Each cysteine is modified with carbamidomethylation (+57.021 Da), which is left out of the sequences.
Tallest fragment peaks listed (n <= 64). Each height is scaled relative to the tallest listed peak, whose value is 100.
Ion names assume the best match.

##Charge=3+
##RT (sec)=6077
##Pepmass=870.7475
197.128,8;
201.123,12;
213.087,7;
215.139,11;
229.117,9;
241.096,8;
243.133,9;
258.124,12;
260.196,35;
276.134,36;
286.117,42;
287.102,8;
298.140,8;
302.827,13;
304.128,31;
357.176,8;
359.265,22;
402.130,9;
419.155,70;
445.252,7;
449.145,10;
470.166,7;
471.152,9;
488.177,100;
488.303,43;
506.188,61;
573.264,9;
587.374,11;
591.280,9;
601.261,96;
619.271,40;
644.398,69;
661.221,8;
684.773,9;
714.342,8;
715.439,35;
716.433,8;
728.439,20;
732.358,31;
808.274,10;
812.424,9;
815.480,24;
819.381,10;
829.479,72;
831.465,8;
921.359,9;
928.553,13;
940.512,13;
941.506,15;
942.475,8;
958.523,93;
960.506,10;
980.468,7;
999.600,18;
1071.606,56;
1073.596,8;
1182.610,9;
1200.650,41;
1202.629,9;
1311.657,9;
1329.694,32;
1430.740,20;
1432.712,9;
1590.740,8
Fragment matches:
- 201.123: int SL
- 215.139: int EL-CO
- 229.117: int VE
- 243.133: int EL
- 260.196: y2
- 276.134: a2
- 286.117: b2-H2O
- 287.102: b2-NH3
- 304.128: b2
- 357.176: int LEN
- 359.265: y3
- 402.130: b3-NH3
- 419.155: b3
- 449.145: int SSNC
- 488.177: b4-H2O
- 488.303: y4
- 506.188: b4
- 587.374: y5
- 591.280: a5
- 601.261: b5-H2O
- 619.271: b5
- 644.398: y6
- 714.342: b6-H2O
- 715.439: y7
- 732.358: b6
- 819.381: b7
- 829.479: y8
- 940.512: y9-H2O
- 941.506: y9-NH3
- 958.523: y9
- 1071.606: y10
- 1200.650: y11
- 1311.657: y12-H2O
- 1329.694: y12
- 1430.740: y13
Possible identities:
#1 [Acetyl]-NFDSLISSNCTEELENAGVEVLK (0.90)
PTMs: acetylation on the N-terminus
Formula: C110H176N28O43S
Theoretical neutral mass: 2609.2167 Da
Cleavages seen: 18 of 22
Protein match: Glutathione reductase, mitochondrial (Gsr, P47791)
Observed mass: 2609.221 Da
Stretches of unproven order: N1-F2, S8-C10, L22-K23

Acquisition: The specimen is from Mus musculus. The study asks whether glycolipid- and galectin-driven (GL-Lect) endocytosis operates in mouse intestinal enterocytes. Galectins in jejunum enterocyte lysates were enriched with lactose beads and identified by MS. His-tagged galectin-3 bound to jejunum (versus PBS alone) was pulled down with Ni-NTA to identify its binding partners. Recorded for this sample: strain: C57BL/6; material: jejunum enterocytes. Digest: trypsin. Peptide fragmentation: HCD.